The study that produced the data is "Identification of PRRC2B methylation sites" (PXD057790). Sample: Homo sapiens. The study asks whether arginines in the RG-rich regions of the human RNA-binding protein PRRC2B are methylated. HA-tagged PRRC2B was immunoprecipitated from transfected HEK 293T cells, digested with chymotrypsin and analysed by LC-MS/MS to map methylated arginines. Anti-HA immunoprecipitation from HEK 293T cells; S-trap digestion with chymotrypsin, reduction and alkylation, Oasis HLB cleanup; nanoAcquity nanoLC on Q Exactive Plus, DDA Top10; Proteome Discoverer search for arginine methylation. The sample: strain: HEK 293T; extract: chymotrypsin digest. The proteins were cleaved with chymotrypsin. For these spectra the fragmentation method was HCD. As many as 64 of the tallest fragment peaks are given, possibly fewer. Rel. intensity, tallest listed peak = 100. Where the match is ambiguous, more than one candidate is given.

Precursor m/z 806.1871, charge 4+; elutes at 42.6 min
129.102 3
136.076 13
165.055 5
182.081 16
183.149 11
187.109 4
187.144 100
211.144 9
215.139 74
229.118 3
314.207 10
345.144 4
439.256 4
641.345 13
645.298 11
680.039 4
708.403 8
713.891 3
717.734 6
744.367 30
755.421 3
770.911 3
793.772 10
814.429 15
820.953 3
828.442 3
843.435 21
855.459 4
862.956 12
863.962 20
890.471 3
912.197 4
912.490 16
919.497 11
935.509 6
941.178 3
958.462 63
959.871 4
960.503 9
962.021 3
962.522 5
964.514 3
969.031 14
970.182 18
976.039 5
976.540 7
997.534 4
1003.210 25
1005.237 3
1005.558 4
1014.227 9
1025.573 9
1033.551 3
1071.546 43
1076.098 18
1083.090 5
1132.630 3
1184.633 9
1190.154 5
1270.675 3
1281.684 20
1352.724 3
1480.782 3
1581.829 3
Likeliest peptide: TLVSEQTRVNAAKNKTGAAPIIDVVRSGYY
Confidence in the match: 0.99
Share of listed intensity explained: 81%; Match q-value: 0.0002; Organism: Homo sapiens; Measured neutral mass: 3220.719 Da
Ions assigned: {"y1": 182.08, "y2": 345.14, "y5": 645.30, "y6": 744.37, "y7": 843.44, "y8": 958.46, "y9": 1071.55, "y10": 1184.63, "y11": 1281.68, "y11^2": 641.35, "y12": 1352.72, "y14": 1480.78, "y15": 1581.83, "y16^2": 855.46, "y17^2": 912.49, "y18^2": 976.54, "y26^3": 941.18, "y27^3": 970.18, "y28^3": 1003.21, "b2": 215.14, "b3": 314.21, "b12": 1270.68, "b15^2": 820.95, "b18^2": 935.51, "b20^3": 680.04, "b21^2": 1076.10, "b21^3": 717.73, "b22^2": 1132.63, "b22^3": 755.42, "b23^2": 1190.15, "b23^3": 793.77, "b28^3": 959.87, "b29^3": 1014.23, "b9-NH3": 997.53, "b19-H2O^2": 962.02, "b19-NH3^2": 962.52, "a2": 187.14, "internal PI-CO": 183.15, "internal VS": 187.11, "internal PI": 211.14, "internal ID": 229.12, "internal PIID": 439.26, "Imm-Y": 136.08}